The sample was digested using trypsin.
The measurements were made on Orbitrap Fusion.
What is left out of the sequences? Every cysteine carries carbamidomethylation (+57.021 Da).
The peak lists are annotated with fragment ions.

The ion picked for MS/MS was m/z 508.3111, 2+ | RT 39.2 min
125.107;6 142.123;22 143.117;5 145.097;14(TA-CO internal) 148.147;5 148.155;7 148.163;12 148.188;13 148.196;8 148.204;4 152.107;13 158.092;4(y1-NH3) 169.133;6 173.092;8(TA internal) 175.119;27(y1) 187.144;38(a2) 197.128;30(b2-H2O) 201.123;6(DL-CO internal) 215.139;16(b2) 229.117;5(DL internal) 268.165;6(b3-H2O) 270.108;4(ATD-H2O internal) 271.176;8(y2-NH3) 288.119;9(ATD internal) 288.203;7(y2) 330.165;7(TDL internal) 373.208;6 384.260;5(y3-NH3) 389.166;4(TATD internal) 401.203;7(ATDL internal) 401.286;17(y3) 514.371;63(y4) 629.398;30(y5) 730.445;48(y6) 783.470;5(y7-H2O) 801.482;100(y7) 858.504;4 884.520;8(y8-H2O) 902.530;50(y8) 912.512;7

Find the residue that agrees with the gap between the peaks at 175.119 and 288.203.
Subtraction gives 113.084, which matches the residue mass of leucine or isoleucine (L/I) (113.084).

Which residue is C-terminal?
Arginine, symbol R.

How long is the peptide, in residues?
The peptide has 9 residues.

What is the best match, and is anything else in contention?
LTATDLLLR
Certainty: 0.99

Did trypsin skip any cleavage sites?
No, none.